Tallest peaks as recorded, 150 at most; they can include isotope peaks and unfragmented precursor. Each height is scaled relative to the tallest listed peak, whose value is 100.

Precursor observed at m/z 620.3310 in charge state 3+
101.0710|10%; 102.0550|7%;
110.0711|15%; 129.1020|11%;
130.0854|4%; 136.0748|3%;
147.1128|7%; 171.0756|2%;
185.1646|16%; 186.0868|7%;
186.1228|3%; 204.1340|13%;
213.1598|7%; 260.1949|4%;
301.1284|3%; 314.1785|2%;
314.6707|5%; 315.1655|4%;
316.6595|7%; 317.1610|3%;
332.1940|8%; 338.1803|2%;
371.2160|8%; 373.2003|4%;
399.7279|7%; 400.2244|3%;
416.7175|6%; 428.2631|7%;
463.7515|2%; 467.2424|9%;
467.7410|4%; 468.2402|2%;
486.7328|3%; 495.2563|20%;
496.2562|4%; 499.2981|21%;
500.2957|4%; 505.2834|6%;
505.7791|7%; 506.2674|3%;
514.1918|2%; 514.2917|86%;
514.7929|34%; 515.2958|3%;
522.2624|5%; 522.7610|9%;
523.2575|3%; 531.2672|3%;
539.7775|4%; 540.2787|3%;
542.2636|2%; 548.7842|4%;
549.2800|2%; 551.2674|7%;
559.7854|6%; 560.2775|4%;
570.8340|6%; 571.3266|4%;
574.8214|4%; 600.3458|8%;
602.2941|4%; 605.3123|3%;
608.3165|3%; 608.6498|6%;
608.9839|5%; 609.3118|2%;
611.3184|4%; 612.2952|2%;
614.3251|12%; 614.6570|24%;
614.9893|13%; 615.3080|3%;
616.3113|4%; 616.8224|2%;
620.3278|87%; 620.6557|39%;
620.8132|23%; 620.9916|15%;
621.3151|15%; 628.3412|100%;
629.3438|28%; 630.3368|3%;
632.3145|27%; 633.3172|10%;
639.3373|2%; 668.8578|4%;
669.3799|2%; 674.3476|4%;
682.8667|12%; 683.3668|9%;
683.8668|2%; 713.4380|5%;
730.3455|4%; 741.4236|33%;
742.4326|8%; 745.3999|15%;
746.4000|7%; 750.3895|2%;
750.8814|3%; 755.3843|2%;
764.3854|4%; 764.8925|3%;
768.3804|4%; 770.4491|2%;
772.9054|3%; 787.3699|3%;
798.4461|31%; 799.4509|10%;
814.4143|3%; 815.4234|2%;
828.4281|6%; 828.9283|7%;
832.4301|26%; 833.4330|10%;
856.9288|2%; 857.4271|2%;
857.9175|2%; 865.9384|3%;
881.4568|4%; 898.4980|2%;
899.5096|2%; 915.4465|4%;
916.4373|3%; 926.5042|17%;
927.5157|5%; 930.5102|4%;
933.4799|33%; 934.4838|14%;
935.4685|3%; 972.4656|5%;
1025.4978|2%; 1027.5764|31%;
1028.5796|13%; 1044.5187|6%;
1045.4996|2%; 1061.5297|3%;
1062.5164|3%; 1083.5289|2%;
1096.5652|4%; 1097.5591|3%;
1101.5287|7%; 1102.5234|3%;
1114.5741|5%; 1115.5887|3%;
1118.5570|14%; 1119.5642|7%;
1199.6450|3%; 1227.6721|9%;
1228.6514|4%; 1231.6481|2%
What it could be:
#1 RLSAAELGQTSIHYQGK	99%
Modified residues: none; Molecular formula: C80H131N25O26; Calculated mass: 1857.9697 Da; Precursor mass error: +0.8 ppm; Matched intensity: 65%; Cleavages seen: 13 of 16; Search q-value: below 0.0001; Organism: Akkermansia muciniphila; Neutral mass: 1857.971 Da; Order not shown by the fragments: R1-A4
Ions assigned: 628.3412 is b6; 620.3278 is precursor+++; 741.4236 is b7; 933.4799 is y8; 798.4461 is b8; 629.3438 is b6 iso1; 632.3145 is y5; 832.4301 is y7; 614.6570 is precursor-NH3+++; 499.2981 is b5; 495.2563 is y4; 926.5042 is b9; 110.0711 is imm(H); 745.3999 is y6; 934.4838 is y8 iso1; 1118.5570 is y10; 614.9893 is precursor-NH3+++ iso1; 204.1340 is y2; 614.3251 is precursor-H2O+++; 682.8667 is b13++; 129.1020 is y1-H2O; 633.3172 is y5 iso1; 833.4330 is y7 iso1; 101.0710 is imm(Q); 799.4509 is b8 iso1; 522.7610 is y9-NH3++; 1227.6721 is b12; 467.2424 is y8++; 683.3668 is b13++ iso1; 371.2160 is b7++; 742.4326 is b7 iso1; 332.1940 is y3; 600.3458 is a6; 399.7279 is b8++; 147.1128 is y1; 186.0868 is internal GQ; 1119.5642 is y10 iso1; 1101.5287 is y10-NH3; 746.4000 is y6 iso1; 102.0550 is imm(E); 828.9283 is b15++ iso1; 316.6595 is y5++; 428.2631 is b4; 551.2674 is y10-NH3++; 416.7175 is y7++; 828.4281 is b15++; 559.7854 is y10++; 1044.5187 is y9-NH3; 927.5157 is b9 iso1; 522.2624 is y9-H2O++; 314.6707 is b6++; 1114.5741 is b11; 130.0854 is y1-NH3; 373.2003 is y6++; 548.7842 is b11-H2O++; 1096.5652 is b11-H2O; 315.1655 is y3-NH3; 467.7410 is y8++ iso1; 496.2562 is y4 iso1; 674.3476 is b13-NH3++; 611.3184 is b6-NH3; 916.4373 is y8-NH3; 1102.5234 is y10-NH3 iso1; 531.2672 is y9++; 1061.5297 is y9; 317.1610 is y5++ iso1; 136.0748 is imm(Y); 814.4143 is y7-H2O; 1097.5591 is b11-H2O iso1; 186.1228 is y2-H2O; 301.1284 is internal HY; 857.4271 is b16++ iso1; 856.9288 is b16++; 815.4234 is y7-H2O iso1; 468.2402 is y8++ iso2; 683.8668 is b13++ iso2; 770.4491 is a8; 463.7515 is b9++; 755.3843 is b14-H2O++; 1231.6481 is y11; 338.1803 is internal SIH

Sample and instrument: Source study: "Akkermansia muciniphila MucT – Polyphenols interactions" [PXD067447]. Sample origin: Akkermansia muciniphila ATCC BAA-835. The sample: strain: MucT (ATCC BAA-835); material: cells; medium: basal medium; treatment: vehicle control; time: 12 h. The digestion used trypsin. MS instrument: Orbitrap Exploris 480 | fragmentation: HCD.